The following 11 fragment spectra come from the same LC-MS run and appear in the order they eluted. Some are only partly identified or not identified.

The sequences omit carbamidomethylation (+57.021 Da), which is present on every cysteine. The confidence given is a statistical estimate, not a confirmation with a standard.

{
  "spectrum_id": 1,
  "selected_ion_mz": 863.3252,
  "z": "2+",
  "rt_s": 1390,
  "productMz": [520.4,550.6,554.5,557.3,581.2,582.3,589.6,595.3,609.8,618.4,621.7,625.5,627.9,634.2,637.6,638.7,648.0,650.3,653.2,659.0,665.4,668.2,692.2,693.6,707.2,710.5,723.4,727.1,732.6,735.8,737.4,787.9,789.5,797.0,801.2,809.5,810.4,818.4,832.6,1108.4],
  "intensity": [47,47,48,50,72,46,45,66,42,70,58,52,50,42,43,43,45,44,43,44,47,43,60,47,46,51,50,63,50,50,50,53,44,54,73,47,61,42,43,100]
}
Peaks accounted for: no assignments
Match: unknown

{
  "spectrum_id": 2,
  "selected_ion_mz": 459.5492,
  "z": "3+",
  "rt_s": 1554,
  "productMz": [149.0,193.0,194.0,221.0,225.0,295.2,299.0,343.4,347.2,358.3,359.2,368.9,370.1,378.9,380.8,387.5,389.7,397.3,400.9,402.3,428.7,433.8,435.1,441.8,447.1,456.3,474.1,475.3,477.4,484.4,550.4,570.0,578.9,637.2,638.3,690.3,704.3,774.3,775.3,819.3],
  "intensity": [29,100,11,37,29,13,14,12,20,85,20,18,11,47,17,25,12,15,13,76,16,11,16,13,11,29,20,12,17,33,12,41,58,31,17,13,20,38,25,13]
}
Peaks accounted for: a2 (193.0), y10^2 (578.9), y6 (774.3), b2 (221.0), y5 (637.2), y7^2 or y4-H2O (456.3), y6^2 (387.5), y3 (359.2), y4 (474.1), y5 iso1 (638.3), y9^2 (550.4)
Match: GYGTSHHYDALR
Assignment confidence: highly likely
Chemical formula: C60H85N19O19
Error: -0.8 ppm
From protein: Ribonuclease HII (rnhB, D6GPS6)
Residues: 230-241

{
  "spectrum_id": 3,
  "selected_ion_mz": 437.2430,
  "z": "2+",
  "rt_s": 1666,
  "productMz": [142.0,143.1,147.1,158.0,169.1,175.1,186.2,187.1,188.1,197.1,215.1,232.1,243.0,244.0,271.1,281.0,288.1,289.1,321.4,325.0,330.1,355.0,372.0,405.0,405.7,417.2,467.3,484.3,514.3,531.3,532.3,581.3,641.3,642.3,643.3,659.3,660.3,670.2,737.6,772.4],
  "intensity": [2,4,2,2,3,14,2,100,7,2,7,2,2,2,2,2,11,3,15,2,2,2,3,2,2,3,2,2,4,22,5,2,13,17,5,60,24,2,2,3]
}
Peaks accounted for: a2 (187.1), y5 (659.3), y5 iso1 (660.3), y4 (531.3), y5-NH3 (642.3), y5-H2O^2 (321.4), y1 (175.1), y5-H2O (641.3), y2 (288.1), b2 (215.1), y5-NH3 iso1 (643.3), y4 iso1 (532.3), y4-NH3 (514.3), y3 (417.2), y6 (772.4), y1-NH3 (158.0), b2-H2O (197.1), y2-NH3 (271.1)
Match: TIQNEIR
Assignment confidence: highly likely
Chemical formula: C36H64N12O13
Error: -0.2 ppm
From protein: Pyridoxal 5'-phosphate synthase subunit PdxS (pdxS, D6GQ83)
Residues: 155-161

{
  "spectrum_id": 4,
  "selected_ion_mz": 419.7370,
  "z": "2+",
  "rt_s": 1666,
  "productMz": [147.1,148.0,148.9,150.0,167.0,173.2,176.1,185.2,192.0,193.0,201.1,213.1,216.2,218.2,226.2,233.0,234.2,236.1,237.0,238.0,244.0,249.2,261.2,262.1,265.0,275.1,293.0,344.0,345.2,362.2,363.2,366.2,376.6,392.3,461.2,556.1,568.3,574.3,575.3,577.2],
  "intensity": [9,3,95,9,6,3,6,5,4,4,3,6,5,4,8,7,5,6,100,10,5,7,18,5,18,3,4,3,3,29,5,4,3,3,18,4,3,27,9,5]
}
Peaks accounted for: a2 (237.0), y3 (362.2), y5 (574.3), b2 (265.0), y2 (261.2), y4 (461.2), y1 (147.1), y5 iso1 (575.3), y3 iso1 (363.2)
Match: TYIVTNK
Assignment confidence: highly likely
Chemical formula: C38H63N9O12
Error: -0.2 ppm
From protein: LPXTG-motif cell wall anchor domain protein (HMPREF0389_01424, D6GTI6)
Residues: 987-993

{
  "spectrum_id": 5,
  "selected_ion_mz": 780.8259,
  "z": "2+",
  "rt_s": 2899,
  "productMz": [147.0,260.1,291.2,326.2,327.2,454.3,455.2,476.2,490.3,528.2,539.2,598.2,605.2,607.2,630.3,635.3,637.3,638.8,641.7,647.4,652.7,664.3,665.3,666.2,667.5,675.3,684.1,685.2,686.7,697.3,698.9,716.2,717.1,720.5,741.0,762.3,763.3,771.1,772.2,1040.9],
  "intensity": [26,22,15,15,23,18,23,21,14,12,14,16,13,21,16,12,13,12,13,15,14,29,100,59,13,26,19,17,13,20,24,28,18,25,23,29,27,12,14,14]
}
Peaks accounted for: no assignments
Match: unidentified

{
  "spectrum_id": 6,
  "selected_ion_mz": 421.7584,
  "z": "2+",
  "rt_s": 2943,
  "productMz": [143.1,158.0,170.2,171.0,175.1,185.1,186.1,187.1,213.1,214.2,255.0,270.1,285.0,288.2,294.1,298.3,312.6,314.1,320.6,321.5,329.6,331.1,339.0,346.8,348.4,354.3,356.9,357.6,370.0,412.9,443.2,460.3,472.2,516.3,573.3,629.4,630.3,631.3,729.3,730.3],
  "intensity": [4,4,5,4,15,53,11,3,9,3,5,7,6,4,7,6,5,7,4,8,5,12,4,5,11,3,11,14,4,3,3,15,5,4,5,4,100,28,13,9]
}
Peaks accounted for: y6 (630.3), a2 (185.1), y6 iso1 (631.3), y4 (460.3), y1 (175.1), y7 (729.3), y3 (331.1), b2 (213.1), b3 (270.1), y3-NH3 (314.1), y5 (573.3), y1-NH3 (158.0), y4-NH3 (443.2)
Match: LVGIEGVR
Assignment confidence: highly likely
Chemical formula: C37H67N11O11
Error: +0.1 ppm
From protein: D-alanine--D-alanine ligase (ddl, D6GSH4)
Residues: 142-149

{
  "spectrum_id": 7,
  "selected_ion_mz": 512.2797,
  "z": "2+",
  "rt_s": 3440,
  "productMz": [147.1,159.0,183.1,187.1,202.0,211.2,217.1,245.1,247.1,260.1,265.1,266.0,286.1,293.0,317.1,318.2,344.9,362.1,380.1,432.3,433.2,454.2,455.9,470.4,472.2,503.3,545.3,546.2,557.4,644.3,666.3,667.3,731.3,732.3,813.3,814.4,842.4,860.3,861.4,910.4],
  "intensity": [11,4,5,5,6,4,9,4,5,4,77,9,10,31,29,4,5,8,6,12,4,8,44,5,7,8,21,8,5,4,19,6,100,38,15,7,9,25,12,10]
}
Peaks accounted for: b6-H2O (731.3), y7^2 (455.9), b6-H2O iso1 (732.3), b7-NH3 (860.3), y5 (666.3), y6 (813.3), b7-NH3 iso1 (861.4), y1 (147.1), y7 (910.4), y6 iso1 (814.4), y5 iso1 (667.3), a2 (183.1), b2 (211.2)
Match: LPFYVEQK
Assignment confidence: highly likely
Chemical formula: C50H74N10O13
Error: +1.1 ppm
From protein: Uncharacterized protein (HMPREF0389_00801, D6GQ26)
Residues: 225-232

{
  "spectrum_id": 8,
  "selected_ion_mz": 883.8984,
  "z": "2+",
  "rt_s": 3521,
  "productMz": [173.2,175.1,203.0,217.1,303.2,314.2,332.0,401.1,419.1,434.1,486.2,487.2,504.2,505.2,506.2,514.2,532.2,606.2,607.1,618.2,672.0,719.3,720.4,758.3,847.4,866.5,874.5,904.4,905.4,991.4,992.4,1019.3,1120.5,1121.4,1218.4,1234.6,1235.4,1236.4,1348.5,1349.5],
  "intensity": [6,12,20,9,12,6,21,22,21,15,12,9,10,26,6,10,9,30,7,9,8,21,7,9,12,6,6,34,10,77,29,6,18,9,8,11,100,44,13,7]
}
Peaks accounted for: no assignments
Match: unknown

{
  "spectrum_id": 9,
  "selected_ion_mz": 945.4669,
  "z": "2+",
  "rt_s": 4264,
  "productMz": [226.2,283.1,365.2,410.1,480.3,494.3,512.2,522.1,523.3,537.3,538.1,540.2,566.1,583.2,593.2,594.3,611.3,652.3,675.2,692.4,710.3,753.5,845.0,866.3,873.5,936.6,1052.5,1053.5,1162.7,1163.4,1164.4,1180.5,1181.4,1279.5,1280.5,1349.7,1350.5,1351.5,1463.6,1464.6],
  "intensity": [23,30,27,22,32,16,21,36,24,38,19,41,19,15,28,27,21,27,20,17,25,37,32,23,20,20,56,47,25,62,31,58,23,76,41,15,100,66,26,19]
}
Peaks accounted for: no assignments
Match: none found

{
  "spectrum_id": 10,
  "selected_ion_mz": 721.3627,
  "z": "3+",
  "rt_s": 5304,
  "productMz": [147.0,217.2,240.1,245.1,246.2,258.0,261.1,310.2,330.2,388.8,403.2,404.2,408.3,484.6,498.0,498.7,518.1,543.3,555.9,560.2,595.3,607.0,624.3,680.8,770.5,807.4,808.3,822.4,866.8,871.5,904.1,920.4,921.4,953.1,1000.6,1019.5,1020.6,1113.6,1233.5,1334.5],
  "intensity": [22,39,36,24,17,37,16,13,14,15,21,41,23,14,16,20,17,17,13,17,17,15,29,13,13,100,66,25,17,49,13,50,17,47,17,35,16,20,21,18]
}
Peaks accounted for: no assignments
Match: no peptide assigned

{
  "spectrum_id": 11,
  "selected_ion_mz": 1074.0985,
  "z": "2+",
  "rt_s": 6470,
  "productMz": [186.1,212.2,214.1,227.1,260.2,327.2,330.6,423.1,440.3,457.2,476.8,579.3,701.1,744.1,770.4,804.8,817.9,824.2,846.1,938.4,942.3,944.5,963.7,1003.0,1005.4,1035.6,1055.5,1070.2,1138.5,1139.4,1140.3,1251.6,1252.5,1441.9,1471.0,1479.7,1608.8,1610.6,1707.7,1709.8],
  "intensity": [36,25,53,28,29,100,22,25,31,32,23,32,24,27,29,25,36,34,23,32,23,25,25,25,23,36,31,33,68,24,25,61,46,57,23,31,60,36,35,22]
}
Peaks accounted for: b3 (327.2), y10 (1138.5), y11 (1251.6), y14 (1608.8), b2 (214.1), y11 iso1 (1252.5), a2 (186.1), y15 (1707.7), y13 (1479.7), b4 (440.3), y2 (260.2), y14^2 (804.8), y3 or b4-NH3 (423.1), y10 iso1 (1139.4), y9-H2O (1005.4)
Match: NVLIVEDIIDTGLTIDYLK
Assignment confidence: almost certain
Chemical formula: C98H163N21O32
Error: +2.4 ppm
From protein: Hypoxanthine phosphoribosyltransferase (hpt, D6GR61)
Residues: 92-110

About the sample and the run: Species of origin: Filifactor alocis. The study compares the whole proteomes of a Filifactor alocis reference strain and nine clinical oral isolates by label-free quantification, in triplicate cultures per strain. Strains carrying the RTX toxin gene ftxA are compared with strains lacking it. Recorded for this sample: material: cells; medium: fastidious anaerobe agar; time: 3 days; extract: tryptic digest (PreOmics iST). Protein cleavage by trypsin. Setup: Orbitrap Fusion, HCD. The fragment scans are low resolution (about ±0.5 m/z).